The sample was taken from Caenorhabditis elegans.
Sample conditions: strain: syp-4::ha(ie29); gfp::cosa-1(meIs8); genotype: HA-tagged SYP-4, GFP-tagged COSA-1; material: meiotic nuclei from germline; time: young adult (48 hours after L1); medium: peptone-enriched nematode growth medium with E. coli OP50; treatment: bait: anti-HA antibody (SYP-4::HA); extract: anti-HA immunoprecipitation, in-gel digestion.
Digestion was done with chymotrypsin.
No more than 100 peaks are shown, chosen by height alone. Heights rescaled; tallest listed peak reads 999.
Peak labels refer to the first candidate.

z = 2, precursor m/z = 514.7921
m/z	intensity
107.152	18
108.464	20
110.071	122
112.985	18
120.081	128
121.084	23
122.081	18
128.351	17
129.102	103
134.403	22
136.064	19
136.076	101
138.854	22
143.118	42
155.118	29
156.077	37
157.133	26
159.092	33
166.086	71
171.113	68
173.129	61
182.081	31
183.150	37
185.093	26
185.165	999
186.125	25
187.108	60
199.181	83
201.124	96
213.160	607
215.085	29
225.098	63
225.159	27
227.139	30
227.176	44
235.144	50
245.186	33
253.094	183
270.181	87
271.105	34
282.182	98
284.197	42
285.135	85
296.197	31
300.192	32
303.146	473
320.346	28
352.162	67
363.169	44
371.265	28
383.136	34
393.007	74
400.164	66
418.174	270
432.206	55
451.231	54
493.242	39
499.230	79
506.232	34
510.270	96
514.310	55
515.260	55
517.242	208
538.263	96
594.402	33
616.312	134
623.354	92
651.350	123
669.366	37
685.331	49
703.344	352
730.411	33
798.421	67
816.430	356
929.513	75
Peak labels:
| m/z | ion |
|---|---|
| 185.165 | a2 |
| 213.160 | b2 |
| 303.146 | y2 |
| 816.430 | y7 |
| 703.344 | y6 |
| 418.174 | y3 |
| 517.242 | y4 |
| 253.094 | int DH |
| 616.312 | y5 |
| 120.081 | imm F |
| 110.071 | imm H |
| 282.182 | int LSV-H2O |
| 201.124 | int LS |
| 285.135 | y2-H2O |
| 199.181 | int LL-CO |
| 499.230 | y4-H2O |
| 929.513 | y8 |
| 166.086 | y1 |
| 798.421 | y7-H2O |
| 352.162 | int VDH |
| 400.164 | y3-H2O |
| 225.098 | int DH-CO |
| 173.129 | int LS-CO |
| 187.108 | int SV |
| 451.231 | int VVDH |
| 685.331 | y6-H2O |
| 227.176 | int LL |
| 300.192 | int LSV |
| 121.084 | imm F iso1 |
ID: VLLSVVDHF, 0.99
Chemical formula: C49H77N11O13 | Monoisotopic mass: 1027.5702 Da | Precursor mass error: -0.6 ppm | Matched intensity: 71% | Backbone bonds with an ion: 8 of 8 | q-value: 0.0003 | Taxon: Caenorhabditis elegans | Order taken from the database: none